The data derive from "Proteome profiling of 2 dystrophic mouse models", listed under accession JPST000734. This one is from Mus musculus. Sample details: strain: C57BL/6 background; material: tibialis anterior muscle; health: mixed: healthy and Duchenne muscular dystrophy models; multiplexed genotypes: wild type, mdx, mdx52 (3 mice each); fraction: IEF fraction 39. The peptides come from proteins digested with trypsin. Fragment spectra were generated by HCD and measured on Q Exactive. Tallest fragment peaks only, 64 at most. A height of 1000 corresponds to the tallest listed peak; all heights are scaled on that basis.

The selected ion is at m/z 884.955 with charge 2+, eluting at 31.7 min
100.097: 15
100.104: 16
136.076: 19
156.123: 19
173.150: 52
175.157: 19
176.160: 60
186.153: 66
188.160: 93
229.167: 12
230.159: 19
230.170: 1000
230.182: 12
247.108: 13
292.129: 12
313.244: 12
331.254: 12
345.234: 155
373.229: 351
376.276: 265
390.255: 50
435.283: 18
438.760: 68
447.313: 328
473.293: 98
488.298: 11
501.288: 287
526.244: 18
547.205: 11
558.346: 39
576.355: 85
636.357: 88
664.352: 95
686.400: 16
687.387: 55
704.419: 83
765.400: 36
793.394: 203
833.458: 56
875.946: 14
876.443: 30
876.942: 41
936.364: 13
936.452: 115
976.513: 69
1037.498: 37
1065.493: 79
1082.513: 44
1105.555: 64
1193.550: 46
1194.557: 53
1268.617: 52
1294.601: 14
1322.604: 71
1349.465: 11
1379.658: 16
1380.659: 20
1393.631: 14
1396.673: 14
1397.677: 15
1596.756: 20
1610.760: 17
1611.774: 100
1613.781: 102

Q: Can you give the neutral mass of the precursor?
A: Mass (neutral) 1767.895 Da, computed as (m/z − 1.00728) × 2.

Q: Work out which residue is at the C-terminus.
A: K = lysine.

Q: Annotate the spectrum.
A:
y1 +K(+229.16): 376.276
y2 +A: 447.313
y3 +E: 576.355
y4 +Q: 704.419
y5 +E: 833.458
y6 +E(+14.02): 976.513
y7 +E: 1105.555
y8 +Y: 1268.617
y9 +Q: 1396.673
b1 +(+229.16)-E(+14.02): 373.229
b2 +Q: 501.288
b3 +Y: 664.352
b4 +E: 793.394
b5 +E(+14.02): 936.452
b6 +E: 1065.493
b7 +Q: 1193.550
b8 +E: 1322.604
b9 +A: 1393.631
y3-H2O: 558.346
y4-H2O: 686.400
y4-NH3: 687.387
y9-NH3: 1379.658
a1: 345.234
a2: 473.293
a3: 636.357
a4: 765.400
a6: 1037.498
a8: 1294.601
prec-H2O++: 875.946
prec-NH3++: 876.443
int. QY: 292.129
imm. Y: 136.076
intact tag: 230.170
prec-NH3++ isotope: 876.942
b7 isotope: 1194.557
y9-NH3 isotope: 1380.659
y9 isotope: 1397.677

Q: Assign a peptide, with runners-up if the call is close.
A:
#1 (+229.16)-E(+14.02)QYEE(+14.02)EQEAK(+229.16) (prob. 0.90)